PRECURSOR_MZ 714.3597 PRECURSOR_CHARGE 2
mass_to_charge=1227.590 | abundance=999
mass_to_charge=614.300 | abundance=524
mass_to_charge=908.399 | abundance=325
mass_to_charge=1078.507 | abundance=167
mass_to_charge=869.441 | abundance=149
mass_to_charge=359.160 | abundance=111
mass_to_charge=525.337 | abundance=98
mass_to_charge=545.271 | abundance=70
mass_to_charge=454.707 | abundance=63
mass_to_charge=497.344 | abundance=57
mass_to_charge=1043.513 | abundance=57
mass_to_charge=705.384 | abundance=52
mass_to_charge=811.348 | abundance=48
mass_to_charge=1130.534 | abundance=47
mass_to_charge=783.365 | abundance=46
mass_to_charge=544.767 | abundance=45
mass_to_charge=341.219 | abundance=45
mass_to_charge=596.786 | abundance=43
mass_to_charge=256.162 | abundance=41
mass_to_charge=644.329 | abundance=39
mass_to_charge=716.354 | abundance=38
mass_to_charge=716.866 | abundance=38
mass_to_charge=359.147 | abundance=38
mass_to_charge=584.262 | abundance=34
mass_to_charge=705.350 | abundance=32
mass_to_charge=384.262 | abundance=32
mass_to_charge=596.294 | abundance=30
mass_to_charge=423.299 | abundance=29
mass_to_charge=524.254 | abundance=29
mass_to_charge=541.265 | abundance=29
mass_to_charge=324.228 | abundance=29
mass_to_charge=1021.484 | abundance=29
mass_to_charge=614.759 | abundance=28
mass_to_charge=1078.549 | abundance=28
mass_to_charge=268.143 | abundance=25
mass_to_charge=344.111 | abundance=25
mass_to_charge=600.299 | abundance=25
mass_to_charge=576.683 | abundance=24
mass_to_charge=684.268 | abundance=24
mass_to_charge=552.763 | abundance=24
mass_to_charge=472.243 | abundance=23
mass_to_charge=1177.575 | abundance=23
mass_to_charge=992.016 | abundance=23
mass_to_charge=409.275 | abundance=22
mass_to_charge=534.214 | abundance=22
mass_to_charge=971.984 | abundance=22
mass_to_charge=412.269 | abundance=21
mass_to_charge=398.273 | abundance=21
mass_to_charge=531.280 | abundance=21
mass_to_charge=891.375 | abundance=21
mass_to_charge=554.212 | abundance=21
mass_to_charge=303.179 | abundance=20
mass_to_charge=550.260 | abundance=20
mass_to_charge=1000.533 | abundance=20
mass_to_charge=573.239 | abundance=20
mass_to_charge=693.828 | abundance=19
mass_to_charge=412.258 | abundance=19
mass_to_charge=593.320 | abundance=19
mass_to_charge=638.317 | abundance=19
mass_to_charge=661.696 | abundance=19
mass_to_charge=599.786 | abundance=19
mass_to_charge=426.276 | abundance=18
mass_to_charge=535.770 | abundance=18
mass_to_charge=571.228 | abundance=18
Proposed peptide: SLPSSSPGAPWWR
How sure: high, 99%
Molecular formula: C66H94N18O18
Explained intensity: 47%
Bonds covered: 6 of 12
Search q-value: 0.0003
Protein match: Lysyl-tRNA synthetase (CCNA_00757, A0A0H3C7Q6)
Protein positions: 2-14
Taxon: Caulobacter vibrioides
Fragment assignments: 472.243 b5, 541.265 b6-H2O, 614.300 y11++, 638.317 b7-H2O, 644.329 y4, 705.350 prec-H2O++, 869.441 y7, 1043.513 y9, 1130.534 y10, 1227.590 y11

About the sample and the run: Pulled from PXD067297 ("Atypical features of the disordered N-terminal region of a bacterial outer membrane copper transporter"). The sample originates from Caulobacter vibrioides NA1000. Sample conditions: strain: NA1000; medium: PYE. Protease: trypsin. Instrument for these spectra: timsTOF Pro.